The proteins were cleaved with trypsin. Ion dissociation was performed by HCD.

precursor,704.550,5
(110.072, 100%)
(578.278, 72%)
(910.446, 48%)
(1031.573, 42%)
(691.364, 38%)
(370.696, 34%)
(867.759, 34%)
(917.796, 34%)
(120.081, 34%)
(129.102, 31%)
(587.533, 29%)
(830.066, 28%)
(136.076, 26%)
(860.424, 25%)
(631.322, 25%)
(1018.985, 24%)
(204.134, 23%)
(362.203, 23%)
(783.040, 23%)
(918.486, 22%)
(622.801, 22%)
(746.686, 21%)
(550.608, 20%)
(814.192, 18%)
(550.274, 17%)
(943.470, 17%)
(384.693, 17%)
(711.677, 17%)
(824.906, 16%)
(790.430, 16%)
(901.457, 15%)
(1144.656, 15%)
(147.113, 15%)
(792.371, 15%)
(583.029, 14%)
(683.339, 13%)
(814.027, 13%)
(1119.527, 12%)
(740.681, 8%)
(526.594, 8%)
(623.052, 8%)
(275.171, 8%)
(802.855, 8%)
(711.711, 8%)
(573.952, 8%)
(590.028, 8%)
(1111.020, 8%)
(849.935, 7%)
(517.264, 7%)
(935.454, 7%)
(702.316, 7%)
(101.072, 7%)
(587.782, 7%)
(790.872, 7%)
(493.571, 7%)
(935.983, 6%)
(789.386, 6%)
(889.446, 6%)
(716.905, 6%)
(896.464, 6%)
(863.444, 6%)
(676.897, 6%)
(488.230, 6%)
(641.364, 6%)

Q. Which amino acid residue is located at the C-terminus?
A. It is lysine (K).

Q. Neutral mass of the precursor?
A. 3517.714 Da. Working: subtract the proton mass 1.00728 from the m/z, then multiply by 5.

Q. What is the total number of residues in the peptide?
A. It has 31 residues.

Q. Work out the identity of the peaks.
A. y1 +K (147.113), y2 +G (204.134), y3 +A (275.171), y4 +S (362.203), y6 +SE (578.278), y7 +L (691.364), y8 +V (790.430), y9 +Q (918.486), y10 +L (1031.573), y11 +L (1144.656), y12++ +H (641.364), y16++ (849.935), y18++ +AT (935.983), y24+++ (863.444), y25+++ +Y (917.796), b5 (631.322), b6++ +H (384.693), b11+++ (493.571), b12++ +V (789.386), b12+++ (526.594), b13++ +A (824.906), b13+++ (550.274), b14++ +A (860.424), b14+++ (573.952), b17++ +TSE (1018.985), b19++ +NS (1119.527), b19+++ (746.686), b20+++ +H (792.371), b21+++ +L (830.066), b22+++ +L (867.759), b23+++ +Q (910.446), b24+++ +V (943.470), y1-H2O (129.102), y9-NH3 (901.457), b19-NH3++ (1111.020), Imm-Q (101.072), Imm-H (110.072), Imm-F (120.081), Imm-Y (136.076), b13+++ 13C (550.608)

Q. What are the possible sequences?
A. DYRPVHYFRPM[+15.9949]VAATSENSHLLQVLSESAGK, 0.90

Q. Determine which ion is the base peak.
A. m/z 110.072 is due to Imm-H, that is, the immonium ion of histidine.

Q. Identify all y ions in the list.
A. y1, y2, y3, y4, y6, y7, y8, y9, y10, y11, y12, y16, y18, y24 and y25.